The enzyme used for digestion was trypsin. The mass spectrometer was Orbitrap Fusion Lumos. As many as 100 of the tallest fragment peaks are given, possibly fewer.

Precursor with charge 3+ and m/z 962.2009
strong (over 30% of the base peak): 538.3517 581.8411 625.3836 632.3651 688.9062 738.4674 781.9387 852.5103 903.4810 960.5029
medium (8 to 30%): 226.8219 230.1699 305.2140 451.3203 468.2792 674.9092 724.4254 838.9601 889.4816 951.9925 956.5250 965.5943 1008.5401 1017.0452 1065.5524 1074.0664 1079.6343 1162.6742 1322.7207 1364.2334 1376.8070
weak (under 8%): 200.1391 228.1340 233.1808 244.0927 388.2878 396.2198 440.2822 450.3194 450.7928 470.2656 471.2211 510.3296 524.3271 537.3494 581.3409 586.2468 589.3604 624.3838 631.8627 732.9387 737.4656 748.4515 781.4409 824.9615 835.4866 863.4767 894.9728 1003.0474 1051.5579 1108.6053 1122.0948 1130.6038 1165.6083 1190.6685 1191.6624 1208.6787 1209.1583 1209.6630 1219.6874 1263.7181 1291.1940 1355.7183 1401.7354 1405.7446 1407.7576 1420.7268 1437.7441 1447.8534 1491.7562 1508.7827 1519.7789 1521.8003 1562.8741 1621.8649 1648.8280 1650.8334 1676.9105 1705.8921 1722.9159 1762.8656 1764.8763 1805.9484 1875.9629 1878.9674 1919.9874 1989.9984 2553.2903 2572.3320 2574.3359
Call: (+304.21)-YK(+304.21)FDTIADNENLNISSK(+304.21) (almost certain, 99%)
Molecular formula: C110[13C]21H209N25[15N]6O40
Bonds covered: 16 of 16
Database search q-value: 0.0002
Residues whose order the peaks leave open: none
Interpreted peaks: 451.3203 [y1] | 538.3517 [y2] | 625.3836 [y3] | 738.4674 [y4] | 852.5103 [y5] | 965.5943 [y6] | 1079.6343 [y7] | 1208.6787 [y8] | 1322.7207 [y9] | 1437.7441 [y10] | 1508.7827 [y11] | 1621.8649 [y12] | 1722.9159 [y13] | 1209.1583 [y16 2+] | 468.2792 [b1] | 450.7928 [b2 2+] | 524.3271 [b3 2+] | 1162.6742 [b4] | 581.8411 [b4 2+] | 1263.7181 [b5] | 632.3651 [b5 2+] | 1376.8070 [b6] | 688.9062 [b6 2+] | 1447.8534 [b7] | 724.4254 [b7 2+] | 1562.8741 [b8] | 781.9387 [b8 2+] | 1676.9105 [b9] | 838.9601 [b9 2+] | 1805.9484 [b10] | 903.4810 [b10 2+] | 1919.9874 [b11] | 960.5029 [b11 2+] | 1017.0452 [b12 2+] | 1074.0664 [b13 2+] | 1130.6038 [b14 2+] | 835.4866 [y5-NH3] | 1190.6685 [y8-H2O] | 1191.6624 [y8-NH3] | 1420.7268 [y10-NH3] | 1491.7562 [y11-NH3] | 1705.8921 [y13-NH3] | 894.9728 [b10-NH3 2+] | 951.9925 [b11-NH3 2+] | 1008.5401 [b12-NH3 2+] | 1065.5524 [b13-NH3 2+] | 1122.0948 [b14-NH3 2+] | 1165.6083 [b15-NH3 2+] | 440.2822 [a1] | 956.5250 [prec-NH3 3+] | 200.1391 [internal-NL-CO] | 228.1340 [internal-NL] | 244.0927 [internal-NE] | 471.2211 [internal-NENL] | 305.2140 [whole tag] | 1209.6630 [y16 2+ M+1]